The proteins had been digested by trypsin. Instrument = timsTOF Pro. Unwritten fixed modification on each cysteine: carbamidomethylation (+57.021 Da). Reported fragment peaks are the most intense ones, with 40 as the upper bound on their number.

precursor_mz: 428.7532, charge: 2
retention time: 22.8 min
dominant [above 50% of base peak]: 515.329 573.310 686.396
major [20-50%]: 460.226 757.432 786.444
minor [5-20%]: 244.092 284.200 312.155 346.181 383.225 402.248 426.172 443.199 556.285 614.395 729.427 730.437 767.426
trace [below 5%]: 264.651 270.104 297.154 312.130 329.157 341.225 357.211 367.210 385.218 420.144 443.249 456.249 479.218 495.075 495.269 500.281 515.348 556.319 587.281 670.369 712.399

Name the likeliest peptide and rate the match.
VAILNNGR, 99%

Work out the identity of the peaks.
- b3, 284.20
- y3-NH3, 329.16
- y3, 346.18
- y4-NH3, 443.20
- y4, 460.23
- y5-NH3, 556.29
- y5, 573.31
- y6, 686.40
- y7, 757.43
Likely interfering peptide: AGDVIQVR (2+, m/z 429.25): b3 244.09, y3 402.25, b5 456.25, y4 515.33, y5 614.40, y6 729.43, y7 786.44